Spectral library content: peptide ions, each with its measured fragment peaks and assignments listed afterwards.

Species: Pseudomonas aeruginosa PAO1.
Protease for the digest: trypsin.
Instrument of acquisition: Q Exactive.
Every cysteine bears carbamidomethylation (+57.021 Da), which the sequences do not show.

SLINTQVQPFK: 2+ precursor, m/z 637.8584
173.13	100	a2
183.11	4	b2-H2O
183.15	5	?
199.18	5	?
200.14	4	internal IN-CO
201.12	59	b2
211.11	5	?
216.10	8	internal NT
217.13	12	internal PF-CO
228.13	18	internal IN
230.11	9	internal TQ
232.14	3	?
234.14	4	?
245.08	4	?
245.13	10	internal PF
249.12	11	?
256.09	3	?
269.19	3	?
276.17	4	y2-H2O
290.08	4	?
294.18	13	y2
311.17	3	internal INT-H2O
314.21	9	b3
326.14	3	?
327.13	5	?
329.18	8	internal INT
338.18	3	?
344.15	9	internal NTQ
347.23	4	?
356.19	3	internal QVQ
373.22	4	y3-H2O
389.15	4	?
391.23	75	y3
425.21	4	?
426.20	4	?
432.22	5	?
439.23	3	?
443.23	11	internal NTQV
446.30	3	?
457.24	4	internal INTQ
472.25	5	y8-H2O++
472.75	5	y8-H2O++ iso1
501.28	15	y4-H2O
502.27	24	y4-NH3
519.29	10	y4
529.29	4	b5
547.25	4	?
554.26	4	?
568.93	4	?
618.36	14	y5
708.43	4	?
729.39	7	y6-NH3
741.32	5	?
746.42	9	y6
847.47	24	y7
852.38	6	?
943.50	7	y8-H2O
944.48	15	y8-NH3
961.51	47	y8
997.50	3	?
999.42	5	?
1057.56	8	y9-NH3
1074.59	17	y9
1112.48	6	?
Estimated probability: 0.99

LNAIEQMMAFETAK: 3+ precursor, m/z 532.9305
157.13	6	?
159.09	5	?
159.11	10	?
169.10	4	?
173.13	8	?
175.09	4	?
175.12	6	?
177.11	8	?
183.11	4	?
186.09	5	internal NA
187.11	7	?
191.12	9	?
199.18	7	?
200.14	5	a2
201.12	8	y2-NH3
213.09	18	?
218.15	8	y2
228.13	24	b2
277.12	7	internal FE
282.15	5	?
282.18	36	?
299.17	42	b3
319.20	34	y3
337.19	6	?
350.15	6	internal MAF
360.15	29	?
367.23	8	?
384.26	6	?
401.21	6	?
428.21	6	internal NAIE
441.25	9	?
448.24	11	y4
558.33	7	?
595.31	39	y5
653.33	100	?
666.34	51	y6
669.36	6	?
766.41	26	?
797.38	29	y7
966.52	18	?
Estimated probability: 0.99

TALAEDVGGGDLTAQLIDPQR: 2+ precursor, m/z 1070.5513
173.09	17	b2
175.12	10	y1
185.13	6	internal AL
281.91	5	?
286.18	24	b3
316.11	8	internal AED
357.21	6	b4
400.23	100	y3
480.98	7	?
515.26	19	y4
741.41	7	y6
855.38	7	?
1009.08	7	?
1062.44	16	?
1062.96	22	?
1090.51	9	?
1317.71	9	?
1383.70	26	y13
1440.74	49	y14
1539.82	22	y15
Estimated probability: 0.99

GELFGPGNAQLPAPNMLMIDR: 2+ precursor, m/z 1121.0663
172.11	2	?
175.12	11	y1
183.15	8	internal LP-CO
187.07	2	b2
211.14	8	internal LP
269.12	6	internal PGN
290.15	3	y2
300.15	8	b3
326.17	3	?
340.19	12	?
357.18	2	?
357.22	3	?
380.16	5	?
397.18	3	?
403.23	6	y3
468.25	17	?
476.27	2	?
525.24	2	?
527.22	2	?
534.27	9	y4
568.30	3	?
581.31	2	internal PGNAQL
621.30	5	?
631.31	2	?
665.34	7	?
672.39	6	?
729.41	13	?
755.34	3	?
760.35	8	?
766.38	3	?
767.39	2	?
768.37	2	?
800.45	6	?
826.37	5	b9-NH3
845.39	3	?
869.44	5	y16++
873.43	7	?
932.47	2	?
954.44	3	b10-NH3
988.46	3	?
989.49	18	y8
1045.56	5	?
1046.55	5	?
1068.52	2	?
1101.54	2	?
1115.57	3	?
1140.60	53	?
1157.58	100	y10
1157.84	3	?
1166.59	3	?
1253.68	7	?
1270.66	21	y11
1314.76	3	?
1381.70	2	y12-NH3
1382.71	10	?
1398.72	13	y12
1449.25	3	?
1469.76	8	y13
1470.75	11	y13 iso1
1471.78	6	?
1545.78	6	?
1584.80	3	?
1737.88	8	y16
1794.89	6	y17
Estimated probability: 0.99